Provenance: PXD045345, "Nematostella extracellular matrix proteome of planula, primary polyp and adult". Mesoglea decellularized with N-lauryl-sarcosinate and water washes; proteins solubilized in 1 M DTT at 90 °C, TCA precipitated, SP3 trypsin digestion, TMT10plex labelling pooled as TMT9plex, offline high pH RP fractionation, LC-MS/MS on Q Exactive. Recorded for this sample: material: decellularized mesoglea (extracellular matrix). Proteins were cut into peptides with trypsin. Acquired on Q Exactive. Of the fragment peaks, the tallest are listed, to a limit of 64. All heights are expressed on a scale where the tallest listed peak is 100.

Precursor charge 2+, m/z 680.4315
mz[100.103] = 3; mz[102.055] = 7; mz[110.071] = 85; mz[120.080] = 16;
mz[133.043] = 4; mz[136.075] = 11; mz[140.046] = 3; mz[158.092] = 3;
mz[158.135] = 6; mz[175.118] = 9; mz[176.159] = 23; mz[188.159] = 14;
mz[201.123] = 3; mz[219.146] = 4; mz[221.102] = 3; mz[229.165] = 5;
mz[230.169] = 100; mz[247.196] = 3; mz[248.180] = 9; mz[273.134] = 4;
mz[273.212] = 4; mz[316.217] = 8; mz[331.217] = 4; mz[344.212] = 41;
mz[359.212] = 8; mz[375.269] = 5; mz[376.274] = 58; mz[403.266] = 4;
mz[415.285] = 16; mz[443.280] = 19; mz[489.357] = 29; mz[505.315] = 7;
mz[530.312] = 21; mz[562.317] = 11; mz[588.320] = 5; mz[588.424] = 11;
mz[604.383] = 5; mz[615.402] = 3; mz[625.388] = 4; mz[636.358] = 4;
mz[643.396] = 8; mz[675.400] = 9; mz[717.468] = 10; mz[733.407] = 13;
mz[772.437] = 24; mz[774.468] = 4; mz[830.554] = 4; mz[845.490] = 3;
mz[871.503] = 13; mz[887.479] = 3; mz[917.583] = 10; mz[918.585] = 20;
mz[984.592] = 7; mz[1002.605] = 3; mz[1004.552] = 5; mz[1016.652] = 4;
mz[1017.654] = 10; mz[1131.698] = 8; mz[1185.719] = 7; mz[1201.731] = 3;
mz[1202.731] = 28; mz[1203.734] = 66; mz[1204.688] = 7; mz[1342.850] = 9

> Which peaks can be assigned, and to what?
[(376.27, "y1 +K(tmt)"), (489.36, "y2 +L"), (588.42, "y3 +V"), (717.47, "y4 +E"), (830.55, "y5 +L"), (917.58, "y6 +S"), (1016.65, "y7 +V"), (344.21, "b1 +(tmt)-N"), (443.28, "b2 +V"), (530.31, "b3 +S"), (643.40, "b4 +L"), (772.44, "b5 +E"), (871.50, "b6 +V"), (984.59, "b7 +L"), (625.39, "b4-H2O"), (316.22, "a1"), (415.29, "a2"), (615.40, "a4"), (102.06, "imm(E)"), (230.17, "whole tag")]

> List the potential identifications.
  (tmt)-NVSLEVLK(tmt), fairly high
  (tmt)-NVSLEVIK(tmt), very low
The sequence fits with Ile and with Leu.

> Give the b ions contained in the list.
b1, b2, b3, b4, b5, b6 and b7.

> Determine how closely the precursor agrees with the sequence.
Calculated m/z 680.4342 implies an error of -4.0 ppm.

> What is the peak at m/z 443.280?
What appears at m/z 443.280 is b2, namely the first 2 residues (NV), charge 1+.

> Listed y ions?
y1, y2, y3, y4, y5, y6 and y7.